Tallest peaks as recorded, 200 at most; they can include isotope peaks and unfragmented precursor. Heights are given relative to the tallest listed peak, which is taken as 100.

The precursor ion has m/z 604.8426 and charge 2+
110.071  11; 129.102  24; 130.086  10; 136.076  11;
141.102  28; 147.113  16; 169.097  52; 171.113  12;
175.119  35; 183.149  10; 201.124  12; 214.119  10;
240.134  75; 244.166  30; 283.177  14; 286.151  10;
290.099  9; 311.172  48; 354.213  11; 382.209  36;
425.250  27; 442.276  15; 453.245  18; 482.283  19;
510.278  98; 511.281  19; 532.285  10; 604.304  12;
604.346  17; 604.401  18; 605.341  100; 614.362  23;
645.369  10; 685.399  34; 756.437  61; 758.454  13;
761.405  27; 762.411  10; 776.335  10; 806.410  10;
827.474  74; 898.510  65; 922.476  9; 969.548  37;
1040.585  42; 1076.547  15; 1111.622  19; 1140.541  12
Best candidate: PAAAAAAAATPAVR, firm, 99%
Molecular formula: C52H89N17O16
Calculated monoisotopic mass: 1207.6673 Da
Precursor error: +2.8 ppm
Intensity explained: 57%
Species: Homo sapiens
Order not fixed by the main ion series: A9-T10, P11-V13
Fragment assignments: a2 141.102, b2 169.097, internal AV 171.113, y1 175.119, internal AAA 214.119, b3 240.134, a4 283.177, b4 311.172, a5 354.213, b5 382.209, y4-NH3 425.250, y4 442.276, b6 453.245, y6 614.362, y7 685.399, y8 756.437, y9 827.474, y10 898.510, y11 969.548, y12 1040.585, y13 1111.622

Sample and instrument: The sample was obtained from Homo sapiens. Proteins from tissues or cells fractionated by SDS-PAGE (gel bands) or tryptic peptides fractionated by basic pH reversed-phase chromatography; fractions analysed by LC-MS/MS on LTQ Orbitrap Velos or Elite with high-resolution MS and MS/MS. Digested with trypsin. Ions fragmented via HCD.